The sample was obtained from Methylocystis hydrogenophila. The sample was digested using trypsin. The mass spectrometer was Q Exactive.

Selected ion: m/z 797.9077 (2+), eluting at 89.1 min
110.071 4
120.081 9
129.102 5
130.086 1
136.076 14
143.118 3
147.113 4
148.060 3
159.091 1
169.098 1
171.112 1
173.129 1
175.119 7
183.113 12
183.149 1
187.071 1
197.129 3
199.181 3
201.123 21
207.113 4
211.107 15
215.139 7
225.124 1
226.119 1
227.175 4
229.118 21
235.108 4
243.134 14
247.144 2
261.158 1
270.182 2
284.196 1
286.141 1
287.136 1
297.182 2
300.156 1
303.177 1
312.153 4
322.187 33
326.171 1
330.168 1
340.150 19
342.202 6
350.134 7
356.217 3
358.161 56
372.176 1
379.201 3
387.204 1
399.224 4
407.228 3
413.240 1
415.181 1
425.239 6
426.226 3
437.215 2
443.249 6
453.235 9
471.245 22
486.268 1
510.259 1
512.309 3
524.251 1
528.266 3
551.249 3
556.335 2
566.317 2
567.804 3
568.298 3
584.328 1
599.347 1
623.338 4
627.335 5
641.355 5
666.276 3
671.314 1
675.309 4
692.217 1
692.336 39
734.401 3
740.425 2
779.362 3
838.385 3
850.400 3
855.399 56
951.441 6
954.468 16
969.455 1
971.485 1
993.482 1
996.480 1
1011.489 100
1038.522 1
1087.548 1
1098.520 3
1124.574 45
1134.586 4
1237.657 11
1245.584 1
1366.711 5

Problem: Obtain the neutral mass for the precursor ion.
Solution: 1593.801 Da, calculated as (m/z − 1.00728) × 2.

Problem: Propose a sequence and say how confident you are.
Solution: EVEILGVYPASDFR, probability 0.99

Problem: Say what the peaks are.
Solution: y(9) (1011.489), b(3) (358.161), y(7) (855.399), y(10) (1124.574), y(6) (692.336), y(2) (322.187), b(4) (471.245), b(2) (229.118), a(2) (201.123), b(3)-H2O (340.150), y(8) (954.468), b(2)-H2O (211.107), EI internal (243.134), immonium Y (136.076), y(11) (1237.657), immonium F (120.081), b(4)-H2O (453.235), y(1) (175.119), EI-CO internal (215.139), a(4) (443.249), VEI internal (342.202), y(12) (1366.711), b(6) (641.355), b(6)-H2O (623.338), IL internal (227.175), y(6)-NH3 (675.309), IL-CO internal (199.181), EIL internal (356.217), LG-CO internal (143.118), LGV internal (270.182), y(3) (437.215), a(5) (556.335), b(7) (740.425), b(5)-H2O (566.317), ILG internal (284.196), y(9)-H2O (993.482), LG internal (171.112), a(3) (330.168), b(5) (584.328), y(4) (524.251), PA internal (169.098), EILG internal (413.240), EI-H2O internal (225.124)
Probable co-eluting peptide: YADFFTAIDGDTMK [z=2] - y(1) (147.113), b(2) (235.108), b(3) (350.134), y(3) (379.201), y(5) (551.249), y(6) (666.276), y(7) (779.362), y(8) (850.400), y(9) (951.441), y(10) (1098.520), y(11) (1245.584)